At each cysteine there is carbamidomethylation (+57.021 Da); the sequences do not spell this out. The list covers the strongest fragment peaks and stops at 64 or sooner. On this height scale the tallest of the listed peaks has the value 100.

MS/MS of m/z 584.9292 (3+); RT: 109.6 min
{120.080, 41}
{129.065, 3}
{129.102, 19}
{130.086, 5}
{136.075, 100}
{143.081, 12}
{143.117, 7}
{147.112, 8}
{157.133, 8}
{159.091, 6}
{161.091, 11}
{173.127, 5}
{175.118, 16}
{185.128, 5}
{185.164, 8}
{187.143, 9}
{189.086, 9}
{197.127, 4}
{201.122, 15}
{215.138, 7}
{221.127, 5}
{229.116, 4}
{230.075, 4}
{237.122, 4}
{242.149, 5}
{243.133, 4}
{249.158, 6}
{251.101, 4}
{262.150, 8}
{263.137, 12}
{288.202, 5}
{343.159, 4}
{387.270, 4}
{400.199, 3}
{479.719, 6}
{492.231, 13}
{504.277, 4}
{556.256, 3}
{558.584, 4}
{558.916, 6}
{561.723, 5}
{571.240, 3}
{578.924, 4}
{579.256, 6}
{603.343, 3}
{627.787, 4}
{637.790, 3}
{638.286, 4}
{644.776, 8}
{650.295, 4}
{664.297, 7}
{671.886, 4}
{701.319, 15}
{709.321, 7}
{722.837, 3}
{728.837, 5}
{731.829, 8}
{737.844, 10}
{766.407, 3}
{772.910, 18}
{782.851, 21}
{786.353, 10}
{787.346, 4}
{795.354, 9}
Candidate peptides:
- YDGGSEIINYVLESR + a calcium ion in place of two protons (+37.947 Da) (site open), probability 65%
Observed mass: 1751.766 Da
Assignments:
{120.080, 41} <unknown>
{129.065, 3} <unknown>
{129.102, 19} <unknown>
{130.086, 5} <unknown>
{136.075, 100} <immonium Y>
{143.081, 12} <unknown>
{143.117, 7} <unknown>
{147.112, 8} <unknown>
{157.133, 8} <unknown>
{159.091, 6} <unknown>
{161.091, 11} <unknown>
{173.127, 5} <unknown>
{175.118, 16} <y1>
{185.128, 5} <unknown>
{185.164, 8} <unknown>
{187.143, 9} <unknown>
{189.086, 9} <unknown>
{197.127, 4} <unknown>
{201.122, 15} <unknown>
{215.138, 7} <unknown>
{221.127, 5} <unknown>
{229.116, 4} <unknown>
{230.075, 4} <internal DGG>
{237.122, 4} <unknown>
{242.149, 5} <unknown>
{243.133, 4} <unknown>
{249.158, 6} <unknown>
{251.101, 4} <a2>
{262.150, 8} <y2>
{263.137, 12} <unknown>
{288.202, 5} <unknown>
{343.159, 4} <unknown>
{387.270, 4} <unknown>
{400.199, 3} <unknown>
{479.719, 6} <unknown>
{492.231, 13} <y13^3>
{504.277, 4} <y4>
{556.256, 3} <unknown>
{558.584, 4} <unknown>
{558.916, 6} <unknown>
{561.723, 5} <unknown>
{571.240, 3} <unknown>
{578.924, 4} <precursor-18^3>
{579.256, 6} <precursor-17^3>
{603.343, 3} <y5>
{627.787, 4} <unknown>
{637.790, 3} <unknown>
{638.286, 4} <unknown>
{644.776, 8} <unknown>
{650.295, 4} <unknown>
{664.297, 7} <unknown>
{671.886, 4} <unknown>
{701.319, 15} <unknown>
{709.321, 7} <unknown>
{722.837, 3} <unknown>
{728.837, 5} <y13-18^2>
{731.829, 8} <unknown>
{737.844, 10} <y13^2>
{766.407, 3} <y6>
{772.910, 18} <unknown>
{782.851, 21} <unknown>
{786.353, 10} <y14-18^2>
{787.346, 4} <unknown>
{795.354, 9} <y14^2>

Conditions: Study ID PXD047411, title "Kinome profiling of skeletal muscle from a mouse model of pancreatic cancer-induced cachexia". Sample origin: Mus musculus. Sample conditions: strain: C57BL/6J; material: quadriceps muscle; extract: multiplexed kinase inhibitor bead enrichment. Cleaved with trypsin. The instrument was Q Exactive HF, and the fragmentation method was HCD.